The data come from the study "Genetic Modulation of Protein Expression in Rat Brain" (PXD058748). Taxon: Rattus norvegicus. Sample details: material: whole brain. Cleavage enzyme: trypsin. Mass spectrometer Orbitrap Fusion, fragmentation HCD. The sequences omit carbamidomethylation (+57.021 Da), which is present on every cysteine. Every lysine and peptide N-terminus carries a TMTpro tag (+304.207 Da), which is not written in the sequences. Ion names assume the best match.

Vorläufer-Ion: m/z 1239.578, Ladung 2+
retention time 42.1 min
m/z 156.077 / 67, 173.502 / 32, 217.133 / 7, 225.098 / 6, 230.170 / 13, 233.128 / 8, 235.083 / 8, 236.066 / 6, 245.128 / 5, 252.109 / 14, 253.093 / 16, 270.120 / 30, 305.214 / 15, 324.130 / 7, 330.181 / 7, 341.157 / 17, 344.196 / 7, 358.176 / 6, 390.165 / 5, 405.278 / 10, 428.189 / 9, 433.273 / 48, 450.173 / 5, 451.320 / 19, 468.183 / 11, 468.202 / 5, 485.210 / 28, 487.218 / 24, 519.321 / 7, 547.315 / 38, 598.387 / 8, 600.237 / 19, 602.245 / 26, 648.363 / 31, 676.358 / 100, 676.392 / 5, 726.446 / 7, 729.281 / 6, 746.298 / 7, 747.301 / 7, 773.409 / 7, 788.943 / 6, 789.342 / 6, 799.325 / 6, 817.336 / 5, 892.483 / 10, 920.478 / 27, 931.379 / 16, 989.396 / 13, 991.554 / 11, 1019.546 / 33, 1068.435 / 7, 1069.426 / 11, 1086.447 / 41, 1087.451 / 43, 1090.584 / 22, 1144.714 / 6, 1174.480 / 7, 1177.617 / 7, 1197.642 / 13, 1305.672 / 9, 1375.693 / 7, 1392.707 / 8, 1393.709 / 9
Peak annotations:
y1 156.08
y2 270.12
y3 341.16
y4 428.19
y5 485.21
y6 600.24
y7 729.28
y9 989.40
y10 1086.45
b1 433.27
b2 547.32
b3 676.36
b4 773.41
b5 920.48
b6 1019.55
b7 1090.58
b8 1177.62
b9 1305.67
b10 1392.71
y2-H2O 252.11
y2-NH3 253.09
y3-NH3 324.13
y5-NH3 468.18
y10-H2O 1068.44
y10-NH3 1069.43
a1 405.28
a2 519.32
a3 648.36
a5 892.48
a6 991.55
PF-CO internal 217.13
PF internal 245.13
PFV internal 344.20
PPY internal 358.18
PYE internal 390.17
PPYE internal 487.22
PPYED internal 602.25
whole tag 305.21
y10 13C 1087.45
b10 13C 1393.71
Sequences that fit:
#1 QNEPFVASQSPPYEDGSANH (confidence 99%)
Chemical formula: C101[13C]7H157N27[15N]2O38 | Theoretical neutral mass: 2477.1420 Da | Matched intensity: 79% | Bonds covered: 18 of 19 | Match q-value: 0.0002 | Taxon: Rattus norvegicus | Precursor neutral mass: 2477.141 Da | Order not shown by the fragments: P12-Y13